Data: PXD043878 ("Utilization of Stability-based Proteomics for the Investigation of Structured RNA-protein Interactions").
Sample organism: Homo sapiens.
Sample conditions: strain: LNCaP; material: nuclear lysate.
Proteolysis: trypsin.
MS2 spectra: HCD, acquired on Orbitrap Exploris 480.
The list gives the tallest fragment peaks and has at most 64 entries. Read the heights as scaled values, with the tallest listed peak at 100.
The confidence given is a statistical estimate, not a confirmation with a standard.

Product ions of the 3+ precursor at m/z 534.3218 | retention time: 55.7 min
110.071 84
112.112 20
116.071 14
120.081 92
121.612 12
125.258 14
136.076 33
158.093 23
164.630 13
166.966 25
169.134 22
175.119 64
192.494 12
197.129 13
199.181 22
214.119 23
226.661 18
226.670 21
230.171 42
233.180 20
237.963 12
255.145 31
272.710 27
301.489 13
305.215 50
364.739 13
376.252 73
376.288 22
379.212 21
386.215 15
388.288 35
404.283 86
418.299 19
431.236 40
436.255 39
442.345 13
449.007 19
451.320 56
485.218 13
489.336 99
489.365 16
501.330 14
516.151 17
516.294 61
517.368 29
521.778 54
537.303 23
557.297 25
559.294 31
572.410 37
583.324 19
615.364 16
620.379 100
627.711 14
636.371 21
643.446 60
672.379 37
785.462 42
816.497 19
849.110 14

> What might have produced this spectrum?
(+304.21)-ALMPVLLQGQAR
ID confidence: 99%

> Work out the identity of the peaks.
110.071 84 unassigned
112.112 20 unassigned
116.071 14 unassigned
120.081 92 unassigned
121.612 12 unassigned
125.258 14 unassigned
136.076 33 unassigned
158.093 23 y(1)-NH3
164.630 13 unassigned
166.966 25 unassigned
169.134 22 unassigned
175.119 64 y(1)
192.494 12 unassigned
197.129 13 unassigned
199.181 22 unassigned
214.119 23 unassigned
226.661 18 unassigned
226.670 21 unassigned
230.171 42 unassigned
233.180 20 unassigned
237.963 12 unassigned
255.145 31 unassigned
272.710 27 unassigned
301.489 13 unassigned
305.215 50 cleaved tag
364.739 13 unassigned
376.252 73 b(1)
376.288 22 unassigned
379.212 21 unassigned
386.215 15 unassigned
388.288 35 unassigned
404.283 86 unassigned
418.299 19 unassigned
431.236 40 y(4)
436.255 39 unassigned
442.345 13 unassigned
449.007 19 unassigned
451.320 56 unassigned
485.218 13 unassigned
489.336 99 b(2)
489.365 16 unassigned
501.330 14 unassigned
516.151 17 unassigned
516.294 61 unassigned
517.368 29 unassigned
521.778 54 unassigned
537.303 23 unassigned
557.297 25 unassigned
559.294 31 y(5)
572.410 37 unassigned
583.324 19 unassigned
615.364 16 unassigned
620.379 100 b(3)
627.711 14 unassigned
636.371 21 unassigned
643.446 60 unassigned
672.379 37 y(6)
785.462 42 y(7)
816.497 19 b(5)
849.110 14 unassigned

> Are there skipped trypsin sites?
None present.

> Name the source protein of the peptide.
Phosphatidylserine lipase ABHD16A (ABHD16A, O95870), residues 232 to 243.